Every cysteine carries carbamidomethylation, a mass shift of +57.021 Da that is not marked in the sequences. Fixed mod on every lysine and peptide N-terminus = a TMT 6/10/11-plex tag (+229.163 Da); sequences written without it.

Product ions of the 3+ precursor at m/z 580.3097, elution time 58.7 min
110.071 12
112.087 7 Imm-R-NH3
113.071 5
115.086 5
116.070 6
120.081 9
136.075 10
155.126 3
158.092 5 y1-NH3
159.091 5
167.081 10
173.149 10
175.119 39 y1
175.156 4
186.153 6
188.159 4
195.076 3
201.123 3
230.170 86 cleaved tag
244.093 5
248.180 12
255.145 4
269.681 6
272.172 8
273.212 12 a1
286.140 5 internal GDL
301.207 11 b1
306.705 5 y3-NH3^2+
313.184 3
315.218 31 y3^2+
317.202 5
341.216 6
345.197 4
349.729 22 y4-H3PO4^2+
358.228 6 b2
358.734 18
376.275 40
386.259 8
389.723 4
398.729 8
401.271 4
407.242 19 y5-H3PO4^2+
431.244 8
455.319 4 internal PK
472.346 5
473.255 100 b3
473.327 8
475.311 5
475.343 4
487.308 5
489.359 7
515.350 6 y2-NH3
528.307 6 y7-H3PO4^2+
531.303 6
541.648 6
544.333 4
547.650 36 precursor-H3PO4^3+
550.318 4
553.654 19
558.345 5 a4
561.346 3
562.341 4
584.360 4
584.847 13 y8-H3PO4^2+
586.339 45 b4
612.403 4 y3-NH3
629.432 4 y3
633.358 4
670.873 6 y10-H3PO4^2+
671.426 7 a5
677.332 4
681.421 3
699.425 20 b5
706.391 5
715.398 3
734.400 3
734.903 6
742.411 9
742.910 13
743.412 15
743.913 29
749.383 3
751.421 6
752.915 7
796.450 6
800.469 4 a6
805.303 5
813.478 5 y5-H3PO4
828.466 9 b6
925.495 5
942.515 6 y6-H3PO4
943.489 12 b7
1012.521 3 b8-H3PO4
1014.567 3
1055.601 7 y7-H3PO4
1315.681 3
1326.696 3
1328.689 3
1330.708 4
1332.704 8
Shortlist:
  AGDLLEDS(ph)PKR	99%
Mods: phosphorylation on S8
Theoretical neutral mass: 1737.9068 Da
Explained intensity: 54%
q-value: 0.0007
Precursor neutral mass: 1737.907 Da
Order not fixed by the main ion series: P9-K10

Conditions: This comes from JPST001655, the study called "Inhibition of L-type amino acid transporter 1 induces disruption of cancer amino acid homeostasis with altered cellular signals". Organism: Homo sapiens. Sample details: material: biliary tract cancer cells; strain: KKU-100; time: 15 min; extract: Fe(III)-IMAC phosphopeptide enrichment. The protease used was trypsin. Acquisition instrument: Q Exactive.